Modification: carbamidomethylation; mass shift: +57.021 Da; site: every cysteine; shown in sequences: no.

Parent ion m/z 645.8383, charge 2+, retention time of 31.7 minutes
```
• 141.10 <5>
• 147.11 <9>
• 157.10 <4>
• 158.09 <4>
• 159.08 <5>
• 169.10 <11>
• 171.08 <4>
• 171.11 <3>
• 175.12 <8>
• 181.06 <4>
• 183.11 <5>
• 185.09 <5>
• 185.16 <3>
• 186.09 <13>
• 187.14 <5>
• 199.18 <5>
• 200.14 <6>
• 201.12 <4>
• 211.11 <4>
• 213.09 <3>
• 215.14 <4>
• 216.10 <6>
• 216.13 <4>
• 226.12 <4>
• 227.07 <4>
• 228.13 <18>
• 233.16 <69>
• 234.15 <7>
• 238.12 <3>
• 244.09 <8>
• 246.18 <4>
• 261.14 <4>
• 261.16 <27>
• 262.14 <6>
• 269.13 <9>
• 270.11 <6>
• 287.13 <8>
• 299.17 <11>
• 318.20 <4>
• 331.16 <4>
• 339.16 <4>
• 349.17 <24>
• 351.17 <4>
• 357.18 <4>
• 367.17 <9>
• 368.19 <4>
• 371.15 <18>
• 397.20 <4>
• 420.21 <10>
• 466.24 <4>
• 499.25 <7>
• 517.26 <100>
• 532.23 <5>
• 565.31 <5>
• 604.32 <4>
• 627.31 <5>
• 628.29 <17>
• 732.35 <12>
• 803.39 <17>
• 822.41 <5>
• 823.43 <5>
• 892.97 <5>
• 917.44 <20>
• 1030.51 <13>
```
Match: FIINASQPASDK (0.99)
PTMs: none | Formula: C57H91N15O19 | Theoretical neutral mass: 1289.6616 Da | Precursor error: +0.4 ppm | Explained intensity: 73% | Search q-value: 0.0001 | Precursor neutral mass: 1289.662 Da
Peak labels:
- y1, 147.11
- y2, 262.14
- y3, 349.17
- y4, 420.21
- y5, 517.26
- y7, 732.35
- y8, 803.39
- y9, 917.44
- y10, 1030.51
- b2, 261.16
- y3-H2O, 331.16
- y5-H2O, 499.25
- y6-H2O, 627.31
- y6-NH3, 628.29
- a2, 233.16
- internal PA-CO, 141.10
- internal NA-CO, 158.09
- internal AS, 159.08
- internal PA, 169.10
- internal NA, 186.09
- internal IN-CO, 200.14
- internal SQ, 216.10
- internal QP, 226.12
- internal IN, 228.13
- internal ASQ-H2O, 269.13
- internal ASQ, 287.13
- internal INA, 299.17
- internal PASD, 371.15

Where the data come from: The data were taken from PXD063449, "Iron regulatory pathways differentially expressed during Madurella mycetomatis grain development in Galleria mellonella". Organism of origin: Madurella mycetomatis. Sample conditions: strain: MM55; material: mycelia; treatment: iron limitation; time: 7 days; medium: iron-deplete yeast nitrogen base with glucose and glutamine, pH 6.5; extract: SDS lysate, FASP tryptic digest. Proteolysis was carried out with trypsin. The instrument in this experiment was Q Exactive; ions were fragmented by HCD.